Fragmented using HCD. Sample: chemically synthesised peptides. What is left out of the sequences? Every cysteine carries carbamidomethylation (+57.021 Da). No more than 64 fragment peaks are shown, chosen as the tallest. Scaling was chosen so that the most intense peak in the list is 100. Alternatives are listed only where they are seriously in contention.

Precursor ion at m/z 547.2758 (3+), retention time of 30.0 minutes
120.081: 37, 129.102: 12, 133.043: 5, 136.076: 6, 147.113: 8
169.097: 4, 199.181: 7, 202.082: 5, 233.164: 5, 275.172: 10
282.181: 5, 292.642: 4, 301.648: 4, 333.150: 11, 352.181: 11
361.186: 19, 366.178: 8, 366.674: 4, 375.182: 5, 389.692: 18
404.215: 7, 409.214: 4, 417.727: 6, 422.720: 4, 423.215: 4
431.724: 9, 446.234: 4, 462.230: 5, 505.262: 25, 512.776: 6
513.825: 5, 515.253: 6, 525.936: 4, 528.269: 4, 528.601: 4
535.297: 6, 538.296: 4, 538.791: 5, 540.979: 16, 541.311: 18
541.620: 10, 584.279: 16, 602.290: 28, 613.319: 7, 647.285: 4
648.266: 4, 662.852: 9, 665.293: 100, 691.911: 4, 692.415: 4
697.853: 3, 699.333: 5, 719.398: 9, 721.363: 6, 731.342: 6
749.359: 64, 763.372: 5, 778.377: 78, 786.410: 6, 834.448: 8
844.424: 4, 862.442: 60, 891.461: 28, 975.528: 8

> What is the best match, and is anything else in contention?
- ERTQSFLICTEGAK (prob. 0.99)

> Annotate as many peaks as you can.
- imm F, 120.08
- y1-H2O, 129.10
- imm C(cam), 133.04
- y1, 147.11
- y3, 275.17
- b5-H2O++, 292.64
- b5++, 301.65
- y6++, 333.15
- b6-H2O++, 366.18
- b6-NH3++, 366.67
- b6++, 375.18
- y7++, 389.69
- y4, 404.22
- b7-H2O++, 422.72
- b7-NH3++, 423.22
- b7++, 431.72
- y8++, 446.23
- y5, 505.26
- b4, 515.25
- b5-H2O, 584.28
- b5, 602.29
- y6-H2O, 647.29
- y6-NH3, 648.27
- y6, 665.29
- a6, 721.36
- b6-H2O, 731.34
- b6, 749.36
- y7, 778.38
- a7, 834.45
- b7-H2O, 844.42
- b7, 862.44
- y8, 891.46
- b8, 975.53

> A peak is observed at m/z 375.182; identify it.
Peak m/z 375.182 -> b6++: the first 6 residues (ERTQSF), charge 2+.

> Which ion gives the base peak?
What appears at m/z 665.293 is y6, namely the last 6 residues (CTEGAK), charge 1+.

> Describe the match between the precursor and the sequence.
The theoretical m/z is 547.2751, which gives an error of +1.2 ppm.